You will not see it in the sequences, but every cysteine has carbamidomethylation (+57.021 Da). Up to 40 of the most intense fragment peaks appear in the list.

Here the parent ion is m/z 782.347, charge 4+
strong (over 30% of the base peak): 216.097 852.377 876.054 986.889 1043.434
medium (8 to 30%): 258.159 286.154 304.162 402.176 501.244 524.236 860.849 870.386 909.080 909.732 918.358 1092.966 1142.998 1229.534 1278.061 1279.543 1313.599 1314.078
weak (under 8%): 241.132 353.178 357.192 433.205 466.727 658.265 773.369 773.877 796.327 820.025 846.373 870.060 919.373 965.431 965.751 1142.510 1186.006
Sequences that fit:
* SQWVAPSSVVLHDEGENEDDVERDEER (99%)
Modifications: none
Intensity explained: 76%
Bonds covered: 17 of 26
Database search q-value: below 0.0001
Neutral mass: 3125.359 Da
Order not fixed by the main ion series: S1-Q2, G15-D19, V21-D24, E26-R27
Annotation:
  216.10 b2
  286.15 y2-18
  304.16 y2
  357.19 internal-WVA
  402.18 b3
  433.21 y3
  466.73 y7^2
  501.24 b4
  524.24 y8^2
  658.27 y16^3
  796.33 y13^2
  820.03 y21^3
  852.38 y22^3
  860.85 y14^2
  876.05 y23^3
  909.08 y24^3
  918.36 y15^2
  986.89 y16^2
  1043.43 y17^2
  1092.97 y18^2
  1142.51 y19^2
  1186.01 y20^2
  1229.53 y21^2
  1278.06 y22^2

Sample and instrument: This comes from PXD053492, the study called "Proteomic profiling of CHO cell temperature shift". Sample species: Cricetulus griseus. Conditions of this sample: strain: CHO-K1 (monoclonal antibody producing); material: cells; medium: SFM-II; treatment: temperature shift to 31 °C. Digest: trypsin. The instrument was Orbitrap Eclipse, and the fragmentation method was HCD.